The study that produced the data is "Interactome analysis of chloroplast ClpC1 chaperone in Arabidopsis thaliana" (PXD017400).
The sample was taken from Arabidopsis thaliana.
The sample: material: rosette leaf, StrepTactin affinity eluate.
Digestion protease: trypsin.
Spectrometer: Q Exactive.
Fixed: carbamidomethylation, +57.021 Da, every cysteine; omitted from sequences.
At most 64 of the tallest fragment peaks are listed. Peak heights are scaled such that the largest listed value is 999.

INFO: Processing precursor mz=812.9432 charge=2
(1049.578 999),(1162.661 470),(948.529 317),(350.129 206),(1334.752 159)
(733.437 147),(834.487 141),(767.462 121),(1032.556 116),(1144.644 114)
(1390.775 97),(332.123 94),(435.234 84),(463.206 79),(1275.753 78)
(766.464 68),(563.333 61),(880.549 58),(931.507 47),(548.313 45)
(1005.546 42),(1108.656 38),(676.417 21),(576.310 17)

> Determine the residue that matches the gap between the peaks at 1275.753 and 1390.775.
The observed gap, 115.022, agrees with the residue mass of aspartate (D), 115.027.

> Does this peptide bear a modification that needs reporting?
Negative.

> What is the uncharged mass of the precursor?
With 1.00728 as the proton mass, (m/z − 1.00728) × 2 = 1623.872 Da.

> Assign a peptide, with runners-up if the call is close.
  FSDLLTNTGIQFLR: secure, 99%

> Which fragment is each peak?
332.12	b3-18
548.31	a5
563.33	y4
576.31	b5
676.42	y5
733.44	y6
834.49	y7
931.51	y8-17
948.53	y8
1032.56	y9-17
1049.58	y9
1144.64	y10-18
1162.66	y10
1275.75	y11
1390.78	y12

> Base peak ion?
It is y9 at m/z 1049.578: the last 9 residues (TNTGIQFLR), charge 1+.

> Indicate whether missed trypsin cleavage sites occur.
Zero.

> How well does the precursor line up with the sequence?
A theoretical m/z of 812.9383 puts the error at +6.0 ppm.

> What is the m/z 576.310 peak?
The peak at m/z 576.310 is the ion b5, which here means the first 5 residues (FSDLL), charge 1+.